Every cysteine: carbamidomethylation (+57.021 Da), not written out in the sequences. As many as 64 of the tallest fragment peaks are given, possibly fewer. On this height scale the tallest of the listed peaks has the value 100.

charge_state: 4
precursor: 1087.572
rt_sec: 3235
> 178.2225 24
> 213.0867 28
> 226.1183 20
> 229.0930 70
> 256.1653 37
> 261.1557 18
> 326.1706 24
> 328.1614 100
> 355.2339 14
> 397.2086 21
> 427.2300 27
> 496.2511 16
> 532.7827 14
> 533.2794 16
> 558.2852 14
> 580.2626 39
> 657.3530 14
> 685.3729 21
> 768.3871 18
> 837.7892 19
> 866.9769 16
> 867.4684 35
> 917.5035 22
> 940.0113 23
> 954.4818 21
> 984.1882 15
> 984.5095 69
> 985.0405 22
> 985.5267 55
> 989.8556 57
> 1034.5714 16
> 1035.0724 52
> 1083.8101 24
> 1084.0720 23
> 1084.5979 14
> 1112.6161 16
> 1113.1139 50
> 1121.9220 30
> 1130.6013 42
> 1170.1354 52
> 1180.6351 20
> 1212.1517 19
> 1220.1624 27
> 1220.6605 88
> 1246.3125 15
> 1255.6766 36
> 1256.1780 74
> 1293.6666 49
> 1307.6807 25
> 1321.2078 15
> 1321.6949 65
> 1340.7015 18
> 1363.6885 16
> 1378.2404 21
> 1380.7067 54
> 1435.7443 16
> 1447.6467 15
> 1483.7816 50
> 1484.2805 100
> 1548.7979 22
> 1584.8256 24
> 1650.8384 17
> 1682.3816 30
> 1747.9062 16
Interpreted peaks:
m/z 685.3729: y5
m/z 533.2794: y9++
m/z 867.4684: y15++
m/z 985.5267: y17++
m/z 657.3530: y17+++
m/z 1035.0724: y18++
m/z 1084.5979: y19++
m/z 1113.1139: y20++
m/z 1170.1354: y21++
m/z 1220.6605: y22++
m/z 1256.1780: y23++
m/z 837.7892: y23+++
m/z 1321.6949: y24++
m/z 1378.2404: y25++
m/z 1435.7443: y26++
m/z 1484.2805: y27++
m/z 989.8556: y27+++
m/z 1548.7979: y28++
m/z 1682.3816: y31++
m/z 1121.9220: y31+++
m/z 1340.7015: y37+++
m/z 229.0930: b2
m/z 328.1614: b3
m/z 427.2300: b4
m/z 984.5095: b9
m/z 1180.6351: b11
m/z 1380.7067: b13
m/z 954.4818: b18++
m/z 1307.6807: b25++
m/z 1212.1517: y22-NH3++
m/z 496.2511: b5-H2O
m/z 1363.6885: b13-NH3
m/z 213.0867: int. PD
m/z 226.1183: int. QP
m/z 256.1653: int. GVV
m/z 326.1706: int. EPV
m/z 397.2086: int. EPVA
Peptide: NNVVSVNKEPVAEPDIMATNGVVHVITNVLQPPAN[+0.9840]RPQER
How sure: 0.35
Other contenders: NNVVSVNKEPVAEPDIMATN[+0.9840]GVVHVITNVLQPPANRPQER (0.25); NNVVSVNKEPVAEPDIMATNGVVHVITN[+0.9840]VLQPPANRPQER (0.20); NNVVSVNKEPVAEPDIMATNGVVHVITNVLQ[+0.9840]PPANRPQER (0.10)
The peaks do not settle the modification site.
Organism: Homo sapiens

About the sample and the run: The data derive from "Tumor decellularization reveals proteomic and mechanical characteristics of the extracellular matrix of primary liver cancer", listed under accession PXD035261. Biological source: Homo sapiens. Decellularized ECM scaffolds homogenized, reduced (DTT), alkylated (CAA), deglycosylated (PNGase F), trypsin digested in SDC, C18 stage-tip desalted; nanoLC-MS/MS on ReproSil C18, 90 min gradient, Orbitrap Fusion Lumos, positive mode, DDA with HCD. Digestion enzyme: trypsin. Setup: Orbitrap Fusion Lumos, HCD.